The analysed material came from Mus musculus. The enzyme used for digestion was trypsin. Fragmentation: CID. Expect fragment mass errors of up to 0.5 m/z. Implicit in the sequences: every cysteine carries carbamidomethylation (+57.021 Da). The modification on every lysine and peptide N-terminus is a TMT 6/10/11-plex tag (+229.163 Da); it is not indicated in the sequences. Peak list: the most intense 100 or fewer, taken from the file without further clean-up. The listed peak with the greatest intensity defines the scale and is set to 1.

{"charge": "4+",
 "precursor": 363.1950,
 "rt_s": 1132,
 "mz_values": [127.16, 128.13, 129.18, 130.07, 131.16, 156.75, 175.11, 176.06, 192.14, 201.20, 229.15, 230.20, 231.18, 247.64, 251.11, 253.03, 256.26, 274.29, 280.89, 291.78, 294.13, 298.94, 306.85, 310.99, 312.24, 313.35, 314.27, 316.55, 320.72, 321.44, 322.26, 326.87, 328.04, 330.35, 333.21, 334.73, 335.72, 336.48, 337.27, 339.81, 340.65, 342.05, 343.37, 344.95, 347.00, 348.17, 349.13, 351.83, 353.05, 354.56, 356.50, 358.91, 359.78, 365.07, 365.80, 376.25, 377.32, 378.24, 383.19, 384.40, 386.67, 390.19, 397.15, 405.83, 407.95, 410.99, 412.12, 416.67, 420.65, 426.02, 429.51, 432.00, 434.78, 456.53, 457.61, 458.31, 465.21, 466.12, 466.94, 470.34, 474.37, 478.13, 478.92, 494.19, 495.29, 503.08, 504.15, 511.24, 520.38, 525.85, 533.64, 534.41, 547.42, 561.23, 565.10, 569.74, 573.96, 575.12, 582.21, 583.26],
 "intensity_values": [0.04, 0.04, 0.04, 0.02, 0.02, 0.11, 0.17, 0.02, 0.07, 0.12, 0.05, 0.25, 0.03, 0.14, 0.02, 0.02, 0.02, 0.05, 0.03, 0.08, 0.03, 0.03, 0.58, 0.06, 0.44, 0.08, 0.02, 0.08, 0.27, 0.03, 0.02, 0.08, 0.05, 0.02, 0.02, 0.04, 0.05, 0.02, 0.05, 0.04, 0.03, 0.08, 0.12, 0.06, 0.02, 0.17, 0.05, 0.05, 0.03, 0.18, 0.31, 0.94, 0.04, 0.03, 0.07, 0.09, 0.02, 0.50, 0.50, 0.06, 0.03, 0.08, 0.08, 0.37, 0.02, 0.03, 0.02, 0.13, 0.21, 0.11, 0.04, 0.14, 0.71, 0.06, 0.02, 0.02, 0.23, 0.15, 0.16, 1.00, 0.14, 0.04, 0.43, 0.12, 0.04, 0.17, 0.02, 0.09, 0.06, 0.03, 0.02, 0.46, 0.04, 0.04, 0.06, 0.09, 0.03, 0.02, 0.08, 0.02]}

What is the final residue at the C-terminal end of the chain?
Arginine (R).

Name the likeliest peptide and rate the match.
CLHDIAQAHR [99%]

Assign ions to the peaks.
175.11 -> y1; 312.24 -> y2; 156.75 -> y2 2+; 383.19 -> y3; 511.24 -> y4; 582.21 -> y5; 291.78 -> y5 2+; 348.17 -> y6 2+; 405.83 -> y7 2+; 474.37 -> y8 2+; 390.19 -> b1; 503.08 -> b2; 320.72 -> b3 2+; 378.24 -> b4 2+; 434.78 -> b5 2+; 470.34 -> b6 2+; 534.41 -> b7 2+; 569.74 -> b8 2+; 494.19 -> y4-NH3; 358.91 -> parent-H2O 4+; 495.29 -> y4-NH3 M+1; 504.15 -> b2 M+1; 583.26 -> y5 M+1

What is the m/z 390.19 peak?
The m/z 390.19 peak is b1, meaning the first residue (C), charge 1+.

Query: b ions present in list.
b1, b2, b3, b4, b5, b6, b7 and b8.

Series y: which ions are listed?
y1, y2, y3, y4, y5, y6, y7 and y8.

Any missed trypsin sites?
Zero.